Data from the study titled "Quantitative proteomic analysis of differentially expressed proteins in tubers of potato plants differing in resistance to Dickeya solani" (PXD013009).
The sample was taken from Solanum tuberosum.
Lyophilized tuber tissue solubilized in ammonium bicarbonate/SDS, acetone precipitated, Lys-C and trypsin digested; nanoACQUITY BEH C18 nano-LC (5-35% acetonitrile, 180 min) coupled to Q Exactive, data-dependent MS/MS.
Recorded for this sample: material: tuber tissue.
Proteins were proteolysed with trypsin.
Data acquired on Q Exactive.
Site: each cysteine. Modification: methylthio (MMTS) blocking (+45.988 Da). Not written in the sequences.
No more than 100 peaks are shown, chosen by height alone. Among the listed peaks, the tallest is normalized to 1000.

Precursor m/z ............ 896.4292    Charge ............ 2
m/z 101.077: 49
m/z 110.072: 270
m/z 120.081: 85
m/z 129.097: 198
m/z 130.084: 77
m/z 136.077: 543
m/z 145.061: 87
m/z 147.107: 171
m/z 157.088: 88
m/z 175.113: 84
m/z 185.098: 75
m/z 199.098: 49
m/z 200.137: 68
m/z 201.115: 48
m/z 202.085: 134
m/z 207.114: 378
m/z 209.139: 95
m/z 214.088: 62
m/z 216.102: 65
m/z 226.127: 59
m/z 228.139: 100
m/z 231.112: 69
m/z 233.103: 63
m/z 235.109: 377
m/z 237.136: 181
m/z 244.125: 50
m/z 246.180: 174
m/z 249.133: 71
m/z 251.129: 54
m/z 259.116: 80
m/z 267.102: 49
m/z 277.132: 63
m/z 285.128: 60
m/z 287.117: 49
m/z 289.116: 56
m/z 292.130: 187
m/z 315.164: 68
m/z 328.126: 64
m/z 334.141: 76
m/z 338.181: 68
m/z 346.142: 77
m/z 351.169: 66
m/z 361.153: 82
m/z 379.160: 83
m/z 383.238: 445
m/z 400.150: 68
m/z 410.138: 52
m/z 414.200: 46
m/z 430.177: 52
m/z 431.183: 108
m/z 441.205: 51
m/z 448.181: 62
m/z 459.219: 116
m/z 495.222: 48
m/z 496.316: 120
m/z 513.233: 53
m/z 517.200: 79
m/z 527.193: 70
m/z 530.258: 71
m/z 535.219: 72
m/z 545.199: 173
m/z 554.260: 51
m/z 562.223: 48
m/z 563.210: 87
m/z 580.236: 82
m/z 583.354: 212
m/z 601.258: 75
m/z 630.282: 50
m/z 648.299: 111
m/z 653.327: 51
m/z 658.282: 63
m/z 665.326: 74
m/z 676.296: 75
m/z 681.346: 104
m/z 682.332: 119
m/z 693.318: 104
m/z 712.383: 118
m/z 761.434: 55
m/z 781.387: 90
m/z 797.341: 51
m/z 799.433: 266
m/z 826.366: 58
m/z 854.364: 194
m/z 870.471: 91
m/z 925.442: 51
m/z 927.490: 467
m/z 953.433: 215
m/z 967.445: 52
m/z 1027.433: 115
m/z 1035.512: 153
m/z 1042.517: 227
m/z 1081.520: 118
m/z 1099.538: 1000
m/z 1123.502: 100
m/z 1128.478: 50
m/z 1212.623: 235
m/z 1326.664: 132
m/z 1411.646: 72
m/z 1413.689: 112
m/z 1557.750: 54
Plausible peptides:
* YAGSSNLGDGASESLHVK, probability 99%
Mods: none
Elemental formula: C75H118N22O29
Calculated mass: 1790.8435 Da
Mass error: +0.2 ppm
Matched intensity: 57%
Backbone bonds with an ion: 14 of 17
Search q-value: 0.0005
Residues the ladder does not order: Y1-A2, S12-E13, V17-K18
Ion assignments: imm(H) 110.072, y1-NH3 130.084, imm(Y) 136.077, internal GS 145.061, a2 207.114, internal HV-CO 209.139, b2 235.109, internal HV 237.136, y2 246.180, internal SSN 289.116, b3 292.130, internal SNL 315.164, internal SLH 338.181, a4 351.169, b4-H2O 361.153, b4 379.160, y3 383.238, b5-H2O 448.181, y4 496.316, b6-H2O 562.223, b6-NH3 563.210, b6 580.236, y5 583.354, a7 665.326, b7-NH3 676.296, b7 693.318, y7 799.433, y8 870.471, y9 927.490, y10 1042.517, y11-H2O 1081.520, y11 1099.538, y12 1212.623, y13 1326.664, y14 1413.689, y16 1557.750